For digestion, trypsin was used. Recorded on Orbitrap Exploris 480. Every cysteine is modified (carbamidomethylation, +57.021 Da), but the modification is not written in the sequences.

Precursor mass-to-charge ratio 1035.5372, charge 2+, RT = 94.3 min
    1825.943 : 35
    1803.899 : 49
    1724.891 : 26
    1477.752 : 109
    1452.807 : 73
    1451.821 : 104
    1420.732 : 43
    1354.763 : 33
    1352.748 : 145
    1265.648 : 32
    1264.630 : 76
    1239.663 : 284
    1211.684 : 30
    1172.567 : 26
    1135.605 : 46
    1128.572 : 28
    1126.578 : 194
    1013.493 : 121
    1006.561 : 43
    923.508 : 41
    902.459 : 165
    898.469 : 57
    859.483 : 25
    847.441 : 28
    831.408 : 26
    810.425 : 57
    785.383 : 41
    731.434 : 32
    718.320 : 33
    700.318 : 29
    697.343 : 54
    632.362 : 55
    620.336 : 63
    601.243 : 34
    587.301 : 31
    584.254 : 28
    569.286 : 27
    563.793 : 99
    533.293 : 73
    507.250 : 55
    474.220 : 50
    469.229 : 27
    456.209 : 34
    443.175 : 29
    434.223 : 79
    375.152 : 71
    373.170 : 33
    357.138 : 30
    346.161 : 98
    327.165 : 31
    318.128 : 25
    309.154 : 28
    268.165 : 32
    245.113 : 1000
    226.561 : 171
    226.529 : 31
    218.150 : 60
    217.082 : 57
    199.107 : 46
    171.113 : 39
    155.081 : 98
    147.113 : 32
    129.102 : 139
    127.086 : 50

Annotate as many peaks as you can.
y2 +PE (245.11), y3 +T (346.16), y7 (718.32), y8 +I (831.41), b2 +IG (171.11), b7 (785.38), b8 +I (898.47), b9 +D (1013.49), b9^2 (507.25), b10 +L (1126.58), b10^2 (563.79), b11 +I (1239.66), b11^2 (620.34), b12 +I (1352.75), b13 +V (1451.82), b17 (1825.94), y4-H2O (443.18), y6-H2O (601.24), y7-H2O (700.32), internal TP (199.11), internal TD (217.08), internal TDT (318.13), internal VGTD (373.17), internal GTDT (375.15), internal PEEI (469.23), internal PEEID (584.25), internal PEEIDL (697.34)

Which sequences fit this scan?
* IGMKPEEIDLIIVGTDTPE 99%

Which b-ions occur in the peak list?
b2, b7, b8, b9, b10, b11, b12, b13 and b17.